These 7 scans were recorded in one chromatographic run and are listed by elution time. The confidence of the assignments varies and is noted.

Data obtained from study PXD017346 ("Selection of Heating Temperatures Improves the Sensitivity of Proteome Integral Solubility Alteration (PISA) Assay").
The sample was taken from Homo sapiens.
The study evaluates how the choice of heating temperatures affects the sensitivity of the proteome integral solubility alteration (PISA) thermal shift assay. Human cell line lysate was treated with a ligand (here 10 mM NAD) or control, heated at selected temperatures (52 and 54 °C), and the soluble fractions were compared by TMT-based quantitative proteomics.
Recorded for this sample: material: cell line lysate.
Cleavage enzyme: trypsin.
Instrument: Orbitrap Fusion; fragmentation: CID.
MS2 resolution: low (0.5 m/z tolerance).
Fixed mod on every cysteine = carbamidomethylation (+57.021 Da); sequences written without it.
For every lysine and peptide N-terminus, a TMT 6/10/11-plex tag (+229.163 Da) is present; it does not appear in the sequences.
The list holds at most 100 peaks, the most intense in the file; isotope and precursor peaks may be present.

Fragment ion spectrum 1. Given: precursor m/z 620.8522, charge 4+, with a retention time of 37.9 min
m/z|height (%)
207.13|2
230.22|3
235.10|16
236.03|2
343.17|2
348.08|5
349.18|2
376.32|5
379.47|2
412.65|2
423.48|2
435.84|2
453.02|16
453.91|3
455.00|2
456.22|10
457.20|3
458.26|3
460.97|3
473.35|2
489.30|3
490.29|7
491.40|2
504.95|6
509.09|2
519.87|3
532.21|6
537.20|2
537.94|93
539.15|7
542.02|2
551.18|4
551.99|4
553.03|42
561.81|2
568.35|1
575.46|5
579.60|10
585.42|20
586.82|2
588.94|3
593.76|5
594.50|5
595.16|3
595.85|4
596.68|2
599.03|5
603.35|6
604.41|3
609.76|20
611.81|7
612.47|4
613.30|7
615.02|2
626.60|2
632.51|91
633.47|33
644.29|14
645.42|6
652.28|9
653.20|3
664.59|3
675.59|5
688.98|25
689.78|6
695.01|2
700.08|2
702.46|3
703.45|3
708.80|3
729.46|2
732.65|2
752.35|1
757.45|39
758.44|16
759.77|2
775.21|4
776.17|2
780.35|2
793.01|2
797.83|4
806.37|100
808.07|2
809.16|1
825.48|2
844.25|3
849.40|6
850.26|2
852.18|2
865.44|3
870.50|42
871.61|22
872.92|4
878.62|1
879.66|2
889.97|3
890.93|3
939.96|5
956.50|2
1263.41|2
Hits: none found

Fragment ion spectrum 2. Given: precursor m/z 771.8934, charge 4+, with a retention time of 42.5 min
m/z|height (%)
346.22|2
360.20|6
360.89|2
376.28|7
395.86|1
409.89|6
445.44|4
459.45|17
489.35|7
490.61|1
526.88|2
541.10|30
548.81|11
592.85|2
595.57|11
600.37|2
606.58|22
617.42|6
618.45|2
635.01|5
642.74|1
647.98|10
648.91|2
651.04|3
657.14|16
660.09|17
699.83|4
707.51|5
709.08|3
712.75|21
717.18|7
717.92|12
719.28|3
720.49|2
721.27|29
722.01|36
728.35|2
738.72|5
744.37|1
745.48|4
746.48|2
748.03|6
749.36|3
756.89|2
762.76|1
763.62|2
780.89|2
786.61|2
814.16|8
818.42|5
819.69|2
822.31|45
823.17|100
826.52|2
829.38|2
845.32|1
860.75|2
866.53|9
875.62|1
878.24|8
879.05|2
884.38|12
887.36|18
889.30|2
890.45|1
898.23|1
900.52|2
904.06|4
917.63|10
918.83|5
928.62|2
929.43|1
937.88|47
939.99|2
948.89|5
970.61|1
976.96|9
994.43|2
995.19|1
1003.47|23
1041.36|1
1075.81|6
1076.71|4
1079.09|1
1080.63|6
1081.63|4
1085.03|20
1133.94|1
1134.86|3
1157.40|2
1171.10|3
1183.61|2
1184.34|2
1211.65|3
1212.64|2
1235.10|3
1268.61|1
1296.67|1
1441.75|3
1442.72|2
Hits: unassigned

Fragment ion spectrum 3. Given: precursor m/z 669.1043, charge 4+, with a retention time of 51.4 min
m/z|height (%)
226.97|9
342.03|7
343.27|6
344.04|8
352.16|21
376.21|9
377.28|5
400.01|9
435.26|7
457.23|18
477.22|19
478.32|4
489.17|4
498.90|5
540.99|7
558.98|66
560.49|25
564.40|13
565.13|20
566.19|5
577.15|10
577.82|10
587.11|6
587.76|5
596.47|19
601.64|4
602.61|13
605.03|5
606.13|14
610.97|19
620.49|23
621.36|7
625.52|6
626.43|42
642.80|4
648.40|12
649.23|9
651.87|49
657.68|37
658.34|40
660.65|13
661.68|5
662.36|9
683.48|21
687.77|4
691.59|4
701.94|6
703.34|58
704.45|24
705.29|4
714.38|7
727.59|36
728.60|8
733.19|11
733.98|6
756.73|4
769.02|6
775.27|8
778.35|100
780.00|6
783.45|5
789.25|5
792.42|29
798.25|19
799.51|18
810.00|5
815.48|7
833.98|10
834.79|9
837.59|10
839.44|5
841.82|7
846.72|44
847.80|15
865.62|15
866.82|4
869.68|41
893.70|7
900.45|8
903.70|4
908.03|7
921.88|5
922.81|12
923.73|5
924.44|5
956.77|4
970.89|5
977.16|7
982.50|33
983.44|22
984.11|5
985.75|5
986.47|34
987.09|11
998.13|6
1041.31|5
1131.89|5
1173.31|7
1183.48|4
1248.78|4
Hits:
* NLPEDAIHTMIENLQPETK + a sodium ion in place of a proton (+21.982 Da) (site open) (fairly high, 90%)
Taxon: Homo sapiens
Ions assigned: 376.21 (y1), 477.22 (y2), 606.13 (y3), 703.34 (y4), 352.16 (y4²⁺), 662.36 (y9²⁺), 727.59 (y10²⁺), 778.35 (y11²⁺), 846.72 (y12²⁺), 626.43 (y14³⁺), 344.04 (b1), 457.23 (b2), 683.48 (b4), 798.25 (b5), 982.50 (b7), 560.49 (b8²⁺), 610.97 (b9²⁺), 733.19 (b11²⁺), 865.62 (b13²⁺), 921.88 (b14²⁺), 986.47 (b15²⁺), 837.59 (y12-H2O²⁺), 987.09 (y15-H2O²⁺), 799.51 (b12-H2O²⁺), 478.32 (y2 iso1), 704.45 (y4 iso1), 983.44 (b7 iso1)

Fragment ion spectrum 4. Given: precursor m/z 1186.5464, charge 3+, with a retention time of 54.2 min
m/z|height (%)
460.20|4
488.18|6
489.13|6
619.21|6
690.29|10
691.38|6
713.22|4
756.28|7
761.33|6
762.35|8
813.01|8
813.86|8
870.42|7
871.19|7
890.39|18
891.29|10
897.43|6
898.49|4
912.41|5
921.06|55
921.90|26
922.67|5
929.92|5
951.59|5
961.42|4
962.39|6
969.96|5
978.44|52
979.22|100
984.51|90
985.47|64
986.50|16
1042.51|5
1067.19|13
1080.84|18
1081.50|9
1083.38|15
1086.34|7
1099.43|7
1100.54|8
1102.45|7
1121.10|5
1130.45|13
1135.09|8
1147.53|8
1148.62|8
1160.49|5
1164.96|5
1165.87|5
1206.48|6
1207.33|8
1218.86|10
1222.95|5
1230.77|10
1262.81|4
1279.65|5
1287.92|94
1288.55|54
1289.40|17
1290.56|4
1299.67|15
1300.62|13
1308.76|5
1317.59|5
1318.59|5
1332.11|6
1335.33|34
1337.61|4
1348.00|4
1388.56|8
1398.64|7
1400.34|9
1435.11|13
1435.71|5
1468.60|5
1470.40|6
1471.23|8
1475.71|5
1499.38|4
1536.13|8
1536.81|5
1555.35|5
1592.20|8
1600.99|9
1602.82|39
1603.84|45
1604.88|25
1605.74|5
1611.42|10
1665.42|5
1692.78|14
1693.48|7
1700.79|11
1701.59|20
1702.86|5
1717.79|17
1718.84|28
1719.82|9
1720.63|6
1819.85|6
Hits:
* EEMAAEAGEAVASPMDDGFVSLDSPSYVLYR, carrying a sodium ion in place of a proton (+21.982 Da) at an undetermined site (fairly high, 90%)
Taxon: Homo sapiens
Ions assigned: 897.43 (y7), 984.51 (y8), 1299.67 (y11), 1398.64 (y12), 1602.82 (y14), 1717.79 (y15), 1435.11 (y27²⁺), 1470.40 (y28²⁺), 488.18 (b2), 619.21 (b3), 690.29 (b4), 761.33 (b5), 890.39 (b6), 961.42 (b7), 1147.53 (b9), 1317.59 (b11), 1388.56 (b12), 1475.71 (b13), 921.06 (b16²⁺), 978.44 (b17²⁺), 1080.84 (b19²⁺), 1287.92 (b23²⁺), 1081.50 (y9-H2O), 1700.79 (y15-NH3), 460.20 (a2), 1130.45 (b20²⁺ or b9-NH3), 691.38 (b4 iso1), 891.29 (b6 iso1), 985.47 (y8 iso1), 1300.62 (y11 iso1), 1318.59 (b11 iso1), 1603.84 (y14 iso1)

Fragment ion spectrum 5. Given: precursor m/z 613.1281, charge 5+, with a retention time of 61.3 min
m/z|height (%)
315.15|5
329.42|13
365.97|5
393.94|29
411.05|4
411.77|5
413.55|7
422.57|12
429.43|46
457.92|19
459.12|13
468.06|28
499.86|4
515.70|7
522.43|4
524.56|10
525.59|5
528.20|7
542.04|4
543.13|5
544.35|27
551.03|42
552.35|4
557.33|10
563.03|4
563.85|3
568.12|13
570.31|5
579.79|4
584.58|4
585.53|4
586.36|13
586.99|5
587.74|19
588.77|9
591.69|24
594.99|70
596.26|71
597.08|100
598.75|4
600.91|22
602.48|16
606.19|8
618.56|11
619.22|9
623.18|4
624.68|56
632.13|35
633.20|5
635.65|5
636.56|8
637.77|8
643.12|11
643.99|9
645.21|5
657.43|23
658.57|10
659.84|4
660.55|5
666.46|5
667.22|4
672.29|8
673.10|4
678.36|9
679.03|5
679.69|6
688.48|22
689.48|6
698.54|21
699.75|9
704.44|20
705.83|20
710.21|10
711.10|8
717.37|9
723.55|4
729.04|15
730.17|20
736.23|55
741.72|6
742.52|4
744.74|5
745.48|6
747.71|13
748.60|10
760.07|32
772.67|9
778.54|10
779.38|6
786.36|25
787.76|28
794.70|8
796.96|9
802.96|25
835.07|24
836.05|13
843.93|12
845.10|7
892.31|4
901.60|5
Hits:
* AQDIEAGDGTTSVVIIAGSLLDSCT(-h2o)K (medium, 80%)
* other (very low, 20%)
Ions assigned: 619.22 (y3), 632.13 (y10²⁺), 794.70 (y13²⁺), 429.43 (b2), 544.35 (b3), 657.43 (b4), 786.36 (b5), 787.76 (b14²⁺), 843.93 (b15²⁺ or y14²⁺), 658.57 (b4 iso1)

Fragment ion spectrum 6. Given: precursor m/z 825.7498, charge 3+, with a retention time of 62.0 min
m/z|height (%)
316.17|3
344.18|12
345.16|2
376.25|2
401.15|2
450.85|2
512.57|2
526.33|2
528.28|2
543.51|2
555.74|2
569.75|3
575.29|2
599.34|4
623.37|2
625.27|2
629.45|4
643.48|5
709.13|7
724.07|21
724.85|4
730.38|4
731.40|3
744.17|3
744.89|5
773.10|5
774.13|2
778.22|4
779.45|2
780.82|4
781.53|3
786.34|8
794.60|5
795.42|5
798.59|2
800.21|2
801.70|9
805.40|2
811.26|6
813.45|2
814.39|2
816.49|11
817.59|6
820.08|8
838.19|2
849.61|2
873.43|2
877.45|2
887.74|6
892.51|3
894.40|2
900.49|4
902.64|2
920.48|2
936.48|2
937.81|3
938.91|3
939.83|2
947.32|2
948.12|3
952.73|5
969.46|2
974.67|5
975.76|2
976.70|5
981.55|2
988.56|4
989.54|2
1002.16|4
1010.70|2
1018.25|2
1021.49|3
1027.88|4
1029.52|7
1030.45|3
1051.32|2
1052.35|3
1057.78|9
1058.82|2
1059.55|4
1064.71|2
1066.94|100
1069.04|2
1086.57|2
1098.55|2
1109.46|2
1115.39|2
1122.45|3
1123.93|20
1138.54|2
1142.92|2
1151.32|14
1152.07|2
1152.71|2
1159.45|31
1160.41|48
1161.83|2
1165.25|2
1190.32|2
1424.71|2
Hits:
* NPSAMAVESFMATAPFVQIGR + a sodium ion in place of a proton (+21.982 Da) (site open) (fairly high, 90%)
Taxon: Homo sapiens
Ions assigned: 816.49 (y7), 887.74 (y8), 988.56 (y9), 1059.55 (y10), 1424.71 (y13), 974.67 (y18²⁺), 1018.25 (y19²⁺), 1066.94 (y20²⁺), 344.18 (b1), 528.28 (b3), 599.34 (b4), 730.38 (b5), 801.70 (b6), 900.49 (b7), 1151.32 (b20²⁺), 798.59 (y7-H2O), 817.59 (y7 iso1), 989.54 (y9 iso1)

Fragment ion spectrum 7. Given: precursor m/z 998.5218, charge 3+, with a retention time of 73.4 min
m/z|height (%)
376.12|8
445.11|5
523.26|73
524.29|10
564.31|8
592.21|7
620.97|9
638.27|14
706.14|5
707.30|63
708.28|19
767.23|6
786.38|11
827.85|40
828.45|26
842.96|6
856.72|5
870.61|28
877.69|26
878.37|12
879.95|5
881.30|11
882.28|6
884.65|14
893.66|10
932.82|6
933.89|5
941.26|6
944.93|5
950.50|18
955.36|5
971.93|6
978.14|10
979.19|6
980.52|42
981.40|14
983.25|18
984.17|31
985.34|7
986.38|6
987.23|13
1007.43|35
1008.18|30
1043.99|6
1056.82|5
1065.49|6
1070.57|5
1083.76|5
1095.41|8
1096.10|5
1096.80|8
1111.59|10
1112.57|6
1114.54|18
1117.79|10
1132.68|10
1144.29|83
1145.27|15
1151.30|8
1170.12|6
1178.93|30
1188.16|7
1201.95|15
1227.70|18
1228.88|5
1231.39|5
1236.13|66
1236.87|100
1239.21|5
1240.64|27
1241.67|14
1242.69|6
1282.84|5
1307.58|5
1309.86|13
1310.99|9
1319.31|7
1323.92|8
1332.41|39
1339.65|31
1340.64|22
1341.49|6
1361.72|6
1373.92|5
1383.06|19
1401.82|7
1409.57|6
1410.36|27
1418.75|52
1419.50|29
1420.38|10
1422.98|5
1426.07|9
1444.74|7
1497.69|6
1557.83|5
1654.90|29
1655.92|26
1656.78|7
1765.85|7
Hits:
* TNFDYLQEVPILTLDVNEDFK with a sodium ion in place of a proton (+21.982 Da); the site is not settled (fairly high, 90%)
Taxon: Homo sapiens
Ions assigned: 523.26 (y2), 638.27 (y3), 980.52 (y6), 1444.74 (y10), 1557.83 (y11), 1654.90 (y12), 827.85 (y12²⁺), 877.69 (y13²⁺), 1144.29 (y17²⁺), 1201.95 (y18²⁺), 1332.41 (y20²⁺), 445.11 (b2), 592.21 (b3), 707.30 (b4), 1111.59 (b7), 1240.64 (b8), 620.97 (b8²⁺), 1339.65 (b9), 1007.43 (b15²⁺), 1114.54 (b17²⁺), 1178.93 (b18²⁺), 1236.13 (b19²⁺), 1309.86 (b20²⁺), 1418.75 (b10-H2O), 564.31 (a3), 524.29 (y2 iso1), 708.28 (b4 iso1), 981.40 (y6 iso1), 1112.57 (b7 iso1), 1241.67 (b8 iso1), 1340.64 (b9 iso1), 1655.92 (y12 iso1)